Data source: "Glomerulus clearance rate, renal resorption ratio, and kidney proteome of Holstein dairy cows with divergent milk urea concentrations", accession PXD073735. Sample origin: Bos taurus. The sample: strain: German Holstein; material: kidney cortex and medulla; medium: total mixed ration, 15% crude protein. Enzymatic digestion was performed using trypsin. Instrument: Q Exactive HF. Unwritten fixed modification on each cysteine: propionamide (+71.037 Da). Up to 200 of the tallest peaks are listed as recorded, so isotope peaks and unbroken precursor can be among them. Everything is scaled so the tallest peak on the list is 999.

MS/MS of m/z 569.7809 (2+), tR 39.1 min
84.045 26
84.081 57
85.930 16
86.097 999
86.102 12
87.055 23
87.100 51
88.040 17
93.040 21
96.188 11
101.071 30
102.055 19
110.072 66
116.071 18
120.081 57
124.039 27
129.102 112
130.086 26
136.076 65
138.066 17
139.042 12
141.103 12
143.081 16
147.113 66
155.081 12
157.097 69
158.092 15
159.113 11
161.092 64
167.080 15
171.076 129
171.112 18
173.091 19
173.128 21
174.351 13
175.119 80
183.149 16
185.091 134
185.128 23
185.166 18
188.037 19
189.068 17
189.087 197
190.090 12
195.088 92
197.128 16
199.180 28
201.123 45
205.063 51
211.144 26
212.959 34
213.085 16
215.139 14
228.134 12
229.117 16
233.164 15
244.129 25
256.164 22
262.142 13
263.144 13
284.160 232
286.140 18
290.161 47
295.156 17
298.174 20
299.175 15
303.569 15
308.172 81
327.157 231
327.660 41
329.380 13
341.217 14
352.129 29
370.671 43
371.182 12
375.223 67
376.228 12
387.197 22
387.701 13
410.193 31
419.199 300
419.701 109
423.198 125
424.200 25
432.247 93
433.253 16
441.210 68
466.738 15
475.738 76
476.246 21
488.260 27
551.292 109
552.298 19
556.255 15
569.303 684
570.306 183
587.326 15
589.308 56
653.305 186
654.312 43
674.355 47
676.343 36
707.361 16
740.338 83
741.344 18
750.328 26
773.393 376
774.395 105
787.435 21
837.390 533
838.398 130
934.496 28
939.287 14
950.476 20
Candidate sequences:
* TSLPSPM(ox)FSR (confidence 0.99)
Monoisotopic mass: 1137.5488 Da | Error: -1.4 ppm | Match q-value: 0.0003 | Source protein: Oxysterol-binding protein (OSBPL1A, A0A3Q1MG93) | Protein positions: 597-606 | Neutral mass: 1137.547 Da | Stretches of unproven order: T1-S2, M7-S9
Fragment assignments: {"86.097": "imm(L/I)", "87.100": "imm(L/I) iso1", "120.081": "imm(F)", "157.097": "int. PS-CO", "158.092": "y(1)-NH3", "161.092": "a(2)", "167.080": "int. PS-H2O", "171.076": "b(2)-H2O", "173.128": "int. SL-CO", "175.119": "y(1)", "183.149": "int. LP-CO", "185.091": "int. PS", "189.087": "b(2)", "190.090": "b(2) iso1", "201.123": "int. SL", "211.144": "int. LP", "284.160": "b(3)-H2O", "295.156": "y(5)-CH4SO 2+", "298.174": "int. SLP", "327.157": "y(5) 2+", "327.660": "y(5) 2+ iso1", "370.671": "y(6) 2+", "387.197": "y(7)-CH4SO 2+", "387.701": "y(7)-CH4SO 2+ iso1", "410.193": "y(7)-H2O 2+", "419.199": "y(7) 2+", "419.701": "y(7) 2+ iso1", "466.738": "y(8)-H2O 2+", "475.738": "y(8) 2+", "556.255": "y(4)", "589.308": "y(5)-CH4SO", "653.305": "y(5)", "654.312": "y(5) iso1", "676.343": "y(6)-CH4SO", "740.338": "y(6)", "741.344": "y(6) iso1", "773.393": "y(7)-CH4SO", "774.395": "y(7)-CH4SO iso1", "837.390": "y(7)", "838.398": "y(7) iso1", "950.476": "y(8)"}
Another precursor seems to contribute: GM(ox)FLSVAAGNR (2+, m/z 569.79): b(2) 205.063, b(3) 352.129, y(5) 488.260, y(6) 587.326, y(7) 674.355, y(8) 787.435